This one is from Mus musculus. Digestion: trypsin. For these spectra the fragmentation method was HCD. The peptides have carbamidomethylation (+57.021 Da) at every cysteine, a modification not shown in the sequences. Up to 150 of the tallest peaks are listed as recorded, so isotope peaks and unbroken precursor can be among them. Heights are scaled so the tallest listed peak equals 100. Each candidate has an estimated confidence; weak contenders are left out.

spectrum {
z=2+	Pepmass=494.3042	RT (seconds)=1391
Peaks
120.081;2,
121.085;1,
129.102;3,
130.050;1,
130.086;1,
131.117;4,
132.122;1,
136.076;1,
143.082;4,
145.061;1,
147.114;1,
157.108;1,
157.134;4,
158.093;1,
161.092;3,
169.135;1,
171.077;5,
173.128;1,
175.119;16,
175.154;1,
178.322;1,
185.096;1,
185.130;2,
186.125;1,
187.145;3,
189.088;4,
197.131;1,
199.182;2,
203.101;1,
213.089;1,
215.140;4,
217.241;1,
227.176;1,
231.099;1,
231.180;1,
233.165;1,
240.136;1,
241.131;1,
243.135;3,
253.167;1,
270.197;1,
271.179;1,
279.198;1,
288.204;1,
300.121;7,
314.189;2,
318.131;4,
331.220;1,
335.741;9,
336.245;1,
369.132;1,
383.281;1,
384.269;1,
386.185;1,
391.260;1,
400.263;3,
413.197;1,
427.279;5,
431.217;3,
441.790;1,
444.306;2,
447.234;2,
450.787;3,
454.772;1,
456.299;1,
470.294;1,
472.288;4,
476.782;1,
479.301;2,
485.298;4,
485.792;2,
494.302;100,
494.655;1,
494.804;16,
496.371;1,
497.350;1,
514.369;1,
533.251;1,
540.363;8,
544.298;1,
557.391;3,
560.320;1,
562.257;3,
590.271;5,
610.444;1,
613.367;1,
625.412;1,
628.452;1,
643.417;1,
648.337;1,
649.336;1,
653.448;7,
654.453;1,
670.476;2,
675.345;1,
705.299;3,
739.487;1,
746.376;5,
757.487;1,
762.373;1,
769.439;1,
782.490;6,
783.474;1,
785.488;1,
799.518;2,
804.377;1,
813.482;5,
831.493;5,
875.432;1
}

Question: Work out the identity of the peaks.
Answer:
ion	m/z
y1-H2O	157.11
y1-NH3	158.09
y1	175.12
y4^2	279.20
b2-H2O	300.12
b2	318.13
y2	331.22
y5^2	335.74
y5^2 M+1	336.25
int LLR	383.28
b3-H2O	413.20
y3-NH3	427.28
b3	431.22
y3	444.31
precursor-H2O^2	485.30
precursor-NH3^2	485.79
precursor^2	494.30
precursor^2 M+1	494.80
y4-NH3	540.36
b4	544.30
y4	557.39
y5-NH3	653.45
y5-NH3 M+1	654.45
y5	670.48
a6	785.49
b6	813.48

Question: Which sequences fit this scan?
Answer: MWLLLRR (fairly high)

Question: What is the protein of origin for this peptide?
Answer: Twinkle mtDNA helicase (Twnk, Q8CIW5), residues 1 to 7.

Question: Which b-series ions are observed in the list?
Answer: b2, b3, b4 and b6.

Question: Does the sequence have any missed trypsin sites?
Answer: Missed sites: 1, after R6.

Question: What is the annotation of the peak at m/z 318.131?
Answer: The peak at m/z 318.131 comes from b2, that is, the first 2 residues (MW), charge 1+.